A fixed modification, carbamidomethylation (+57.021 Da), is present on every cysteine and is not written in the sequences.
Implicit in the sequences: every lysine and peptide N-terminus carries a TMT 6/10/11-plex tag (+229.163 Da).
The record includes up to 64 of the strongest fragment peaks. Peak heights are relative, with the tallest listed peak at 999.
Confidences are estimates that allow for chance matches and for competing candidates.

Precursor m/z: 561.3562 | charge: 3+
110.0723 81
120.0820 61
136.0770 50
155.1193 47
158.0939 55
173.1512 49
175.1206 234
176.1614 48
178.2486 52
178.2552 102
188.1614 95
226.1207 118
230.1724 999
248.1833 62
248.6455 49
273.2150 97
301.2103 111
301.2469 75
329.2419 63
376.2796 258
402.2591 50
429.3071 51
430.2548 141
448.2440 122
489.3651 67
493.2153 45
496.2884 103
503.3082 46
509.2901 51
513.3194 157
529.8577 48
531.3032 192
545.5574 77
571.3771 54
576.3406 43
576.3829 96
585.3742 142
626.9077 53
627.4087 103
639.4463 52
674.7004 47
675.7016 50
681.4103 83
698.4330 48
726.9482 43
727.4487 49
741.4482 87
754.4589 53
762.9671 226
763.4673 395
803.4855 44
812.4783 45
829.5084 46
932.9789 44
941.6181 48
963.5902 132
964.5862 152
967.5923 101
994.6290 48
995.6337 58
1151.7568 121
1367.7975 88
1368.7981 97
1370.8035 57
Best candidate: AETPLAKPQIR
Probability correct: 0.99
Mods: only the fixed ones
Elemental formula: C70[13C]8H134N18[15N]2O20
Calculated monoisotopic mass: 1681.0292 Da
Error: +10.4 ppm
Share of listed intensity explained: 43%
Backbone bonds with an ion: 7 of 10
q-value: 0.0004
Protein: 4Fe-4S ferredoxin iron-sulfur binding domain protein (Dhaf_3155, B8G1C5)
Protein's organism: Desulfitobacterium hafniense
Neutral mass: 1681.047 Da
Ion assignments: y1 175.1206, y4 513.3194, y6 941.6181, y8 1151.7568, y8^2 576.3829, y9^2 626.9077, b1 301.2103, b2 430.2548, b3 531.3032, b5 741.4482, b6 812.4783, b7^2 585.3742, y1-NH3 158.0939, y4-NH3 496.2884, a1 273.2150, a2 402.2591, a3 503.3082, int(PLAK) 639.4463, whole tag 230.1724

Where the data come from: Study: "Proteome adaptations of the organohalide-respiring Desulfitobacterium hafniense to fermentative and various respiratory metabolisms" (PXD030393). Material from Desulfitobacterium hafniense DCB-2 was analysed. Experimental condition: strain: DCB-2; material: cells; extract: OFF-Gel peptide fraction; fraction: 12. The sample was digested using trypsin. Fragmentation by HCD; spectra measured on Orbitrap Fusion Lumos.